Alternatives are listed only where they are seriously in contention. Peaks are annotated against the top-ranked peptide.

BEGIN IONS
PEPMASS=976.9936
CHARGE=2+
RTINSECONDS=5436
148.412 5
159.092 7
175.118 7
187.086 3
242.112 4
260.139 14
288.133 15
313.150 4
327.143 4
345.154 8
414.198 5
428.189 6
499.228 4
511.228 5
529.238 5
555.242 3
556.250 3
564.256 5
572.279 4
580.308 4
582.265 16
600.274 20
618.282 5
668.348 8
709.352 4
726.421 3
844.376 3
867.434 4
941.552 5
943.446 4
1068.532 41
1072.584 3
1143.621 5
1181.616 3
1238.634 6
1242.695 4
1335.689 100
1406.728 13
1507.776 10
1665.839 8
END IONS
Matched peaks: y1 +R = 175.118 | y4 +EYI = 580.308 | y5 +E = 709.352 | y8 +PYV = 1068.532 | y9 +L = 1181.616 | y10 +G = 1238.634 | y11 +P = 1335.689 | y11^2 = 668.348 | y12 +A = 1406.728 | y13 +T = 1507.776 | y15 +GT = 1665.839 | b2 +TW = 288.133 | b3 +G = 345.154 | b6 +TTA = 618.282 | b3-H2O = 327.143 | b4-H2O = 428.189 | b5-H2O = 529.238 | b6-H2O = 600.274 | b9-H2O = 867.434 | a2 = 260.139 | immonium W = 159.092
Hits:
1. TWGTTAPGLPYVEEYIR [0.99]
Mods: none | Monoisotopic mass: 1951.9680 Da | Precursor mass error: +2.4 ppm | Intensity explained: 77% | Bond coverage: 11 of 16 | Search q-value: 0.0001 | Species: Marchantia polymorpha

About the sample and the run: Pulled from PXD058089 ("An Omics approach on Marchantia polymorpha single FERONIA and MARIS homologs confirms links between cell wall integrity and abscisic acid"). The sample is from Marchantia polymorpha. Recorded for this sample: run type: fraction series; material: thallus with rhizoids; pooled conditions: Tak-1, Tak-2, Mpfer-1, Mpmri-1; extract: strong cation exchange fractionation; fraction: SCX fraction 7. Enzyme: trypsin. MS2 spectra: HCD, acquired on Q Exactive Plus.